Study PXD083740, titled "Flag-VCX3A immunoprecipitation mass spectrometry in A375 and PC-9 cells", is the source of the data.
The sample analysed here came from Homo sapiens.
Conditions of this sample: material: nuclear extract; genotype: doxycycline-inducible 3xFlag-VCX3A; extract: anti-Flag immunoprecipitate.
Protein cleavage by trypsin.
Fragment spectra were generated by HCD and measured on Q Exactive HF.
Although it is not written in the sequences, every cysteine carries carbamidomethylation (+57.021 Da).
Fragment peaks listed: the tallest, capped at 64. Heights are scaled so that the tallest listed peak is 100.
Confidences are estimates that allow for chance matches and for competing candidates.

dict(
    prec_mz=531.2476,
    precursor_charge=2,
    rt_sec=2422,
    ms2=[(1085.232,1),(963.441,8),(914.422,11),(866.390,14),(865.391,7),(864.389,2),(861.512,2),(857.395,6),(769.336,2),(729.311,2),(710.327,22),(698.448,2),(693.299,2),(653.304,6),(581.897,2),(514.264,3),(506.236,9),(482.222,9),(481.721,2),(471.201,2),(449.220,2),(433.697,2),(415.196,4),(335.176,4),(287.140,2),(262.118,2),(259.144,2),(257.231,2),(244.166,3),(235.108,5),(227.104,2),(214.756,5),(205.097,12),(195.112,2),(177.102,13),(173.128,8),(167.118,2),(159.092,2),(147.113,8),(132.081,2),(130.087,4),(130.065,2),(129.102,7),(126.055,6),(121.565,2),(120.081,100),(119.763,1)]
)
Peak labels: 147.11 y(1) +K, 335.18 y(3) +GM, 449.22 y(4) +N, 506.24 y(5) +G, 653.30 y(6) +F, 710.33 y(7) +G, 857.40 y(8) +F, 914.42 y(9) +G, 205.10 b(2) +FG, 129.10 y(1)-H2O, 130.09 y(1)-NH3, 693.30 y(7)-NH3, 177.10 a(2), 262.12 internal GFG, 120.08 imm. F
Ranked matches:
- FGFGFGNGMK, high, 99%
Calculated mass: 1060.4800 Da; Precursor mass error: +0.6 ppm; Taxon: Homo sapiens; Observed mass: 1060.481 Da